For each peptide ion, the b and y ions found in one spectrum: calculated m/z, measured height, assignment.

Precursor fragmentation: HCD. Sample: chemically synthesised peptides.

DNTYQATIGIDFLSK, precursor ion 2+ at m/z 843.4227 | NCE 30
(331.125, 999) <b3>;(230.077, 899) <b2>;(1064.599, 619) <y10>;(993.562, 500) <y9>;(693.284, 320) <b6>;(1192.657, 310) <y11>;(1355.721, 160) <y12>;(494.188, 150) <b4>;(622.247, 110) <b5>;(1456.768, 50) <y13>

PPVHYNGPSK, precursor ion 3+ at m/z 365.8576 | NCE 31
(401.696, 999) <y7 2+>;(431.240, 759) <b4>;(802.384, 529) <y7>;(499.756, 509) <y9 2+>;(665.325, 500) <y6>;(388.219, 440) <y4>;(147.113, 430) <y1>;(502.262, 380) <y5>;(331.198, 310) <y3>;(451.230, 260) <y8 2+>;
(383.188, 220) <b7 2+>;(765.368, 210) <b7>;(234.145, 200) <y2>;(294.181, 160) <b3>;(354.677, 140) <b6 2+>;(216.124, 100) <b4 2+>;(901.453, 100) <y8>;(594.303, 80) <b5>

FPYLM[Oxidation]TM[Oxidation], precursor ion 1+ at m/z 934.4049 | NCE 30
(521.276, 999) <b4>;(408.192, 979) <b3>;(267.101, 739) <y2>;(245.128, 599) <b2>;(668.311, 569) <b5>;(414.136, 529) <y3>;(787.336, 290) <y6>;(527.220, 280) <y4>;(769.359, 250) <b6>;(166.053, 180) <y1>

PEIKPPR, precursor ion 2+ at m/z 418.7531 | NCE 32
(369.224, 999) <y3>;(227.103, 929) <b2>;(610.404, 859) <y5>;(497.319, 549) <y4>;(739.446, 500) <y6>;(175.119, 190) <y1>;(370.227, 160) <y6 2+>;(340.187, 130) <b3>;(272.172, 60) <y2>;(249.163, 40) <y4 2+>;
(305.705, 40) <y5 2+>;(468.282, 20) <b4>

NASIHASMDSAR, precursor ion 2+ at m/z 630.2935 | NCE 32
(437.695, 999) <y8 2+>;(737.325, 999) <y7>;(874.384, 969) <y8>;(666.288, 569) <y6>;(186.087, 450) <b2>;(333.188, 450) <y3>;(537.753, 270) <y10 2+>;(273.119, 180) <b3>;(523.262, 170) <b5>;(987.468, 160) <y9>;
(1074.500, 160) <y10>;(175.119, 130) <y1>;(494.237, 130) <y9 2+>;(573.272, 120) <y11 2+>;(579.255, 90) <y5>;(594.299, 90) <b6>;(448.215, 60) <y4>;(927.399, 50) <b9>;(246.156, 20) <y2>;(386.203, 20) <b4>;
(681.331, 20) <b7>

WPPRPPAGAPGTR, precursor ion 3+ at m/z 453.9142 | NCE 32
(587.328, 999) <y12 2+>;(538.802, 929) <y11 2+>;(823.442, 210) <y9>;(430.241, 80) <y4>;(412.225, 70) <y9 2+>;(175.119, 50) <y1>;(215.624, 50) <y4 2+>;(490.275, 40) <y10 2+>;(558.299, 30) <y6>;(284.139, 20) <b2>;
(333.188, 20) <y3>;(629.337, 10) <y7>;(726.389, 10) <y8>

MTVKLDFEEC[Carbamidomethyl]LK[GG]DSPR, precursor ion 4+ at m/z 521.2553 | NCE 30
(474.231, 999) <y4>;(716.369, 579) <y5>;(359.204, 549) <y3>;(650.991, 480) <y15 3+>;(875.925, 320) <y13 2+>;(495.245, 230) <y7 2+>;(272.172, 220) <y2>;(617.309, 210) <y14 3+>;(584.286, 200) <y13 3+>;(811.878, 190) <y12 2+>;
(358.688, 170) <y5 2+>;(829.453, 170) <y6>;(233.095, 160) <b2>;(755.336, 160) <y11 2+>;(415.230, 130) <y6 2+>;(989.483, 130) <y7>;(175.119, 100) <y1>;(697.822, 100) <y10 2+>;(559.767, 90) <y8 2+>;(688.370, 90) <b6>;
(1118.526, 80) <y8>;(482.744, 50) <b8 2+>;(835.438, 50) <b7>;(964.481, 50) <b8>;(547.265, 40) <b9 2+>;(1093.523, 40) <b9>;(624.288, 30) <y9 2+>;(332.164, 20) <b3>;(627.281, 20) <b10 2+>;(460.259, 10) <b4>

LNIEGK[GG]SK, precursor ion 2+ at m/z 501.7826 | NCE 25
(775.431, 999) <y6>;(228.134, 969) <b2>;(662.347, 869) <y5>;(533.304, 559) <y4>;(889.474, 220) <y7>;(341.218, 190) <b3>;(445.241, 150) <y7 2+>;(388.219, 130) <y6 2+>;(470.261, 90) <b4>;(234.145, 70) <y2>;
(476.283, 40) <y3>;(769.420, 40) <b6>;(147.113, 30) <y1>;(856.452, 20) <b7>

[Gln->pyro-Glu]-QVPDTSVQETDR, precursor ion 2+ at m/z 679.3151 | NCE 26
(574.265, 999) <y10 2+>;(648.295, 220) <y5>;(834.395, 170) <y7>;(747.363, 120) <y6>;(935.443, 110) <y8>;(520.236, 90) <y4>;(1050.470, 80) <y9>;(391.194, 50) <y3>;(524.235, 50) <b5>;(175.119, 30) <y1>;
(290.146, 20) <y2>;(1147.523, 20) <y10>;(468.225, 10) <y8 2+>

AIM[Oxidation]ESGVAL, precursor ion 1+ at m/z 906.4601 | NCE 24
(704.328, 999) <b7>;(775.365, 589) <b8>;(605.260, 200) <b6>;(548.238, 150) <b5>;(461.206, 100) <b4>;(332.164, 80) <b3>;(722.339, 80) <y7>;(575.304, 60) <y6>;(446.261, 20) <y5>

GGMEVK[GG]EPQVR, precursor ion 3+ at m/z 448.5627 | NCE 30
(499.299, 999) <y4>;(628.341, 250) <y5>;(250.153, 230) <y4 2+>;(402.246, 110) <y3>;(175.119, 100) <y1>;(435.743, 100) <y6 2+>;(274.187, 90) <y2>;(375.133, 90) <b4>;(115.050, 80) <b2>;(485.277, 80) <y7 2+>;
(870.479, 70) <y6>;(246.091, 50) <b3>;(474.202, 40) <b5>;(615.319, 40) <y9 2+>;(716.340, 40) <b6>;(969.548, 20) <y7>

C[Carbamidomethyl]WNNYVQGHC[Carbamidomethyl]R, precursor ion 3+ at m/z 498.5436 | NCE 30
(657.289, 999) <y5>;(529.230, 809) <y4>;(756.357, 360) <y6>;(575.203, 330) <b4>;(574.257, 290) <y9 2+>;(738.266, 210) <b5>;(347.117, 200) <b2>;(335.150, 180) <y2>;(175.119, 160) <y1>;(472.209, 150) <y3>;
(919.420, 120) <y7>;(517.235, 110) <y8 2+>;(378.682, 100) <y6 2+>;(460.214, 100) <y7 2+>;(461.160, 90) <b3>;(265.119, 70) <y4 2+>;(329.148, 60) <y5 2+>;(236.608, 50) <y3 2+>;(580.241, 50) <b9 2+>;(1033.463, 50) <y8>

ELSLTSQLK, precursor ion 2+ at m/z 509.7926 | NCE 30
(576.335, 999) <y5>;(776.451, 929) <y7>;(475.287, 370) <y4>;(689.419, 290) <y6>;(243.134, 160) <b2>;(260.197, 100) <y2>;(147.113, 90) <y1>;(388.255, 50) <y3>;(330.166, 40) <b3>;(889.535, 30) <y8>;
(345.213, 20) <y6 2+>;(388.729, 10) <y7 2+>;(445.271, 10) <y8 2+>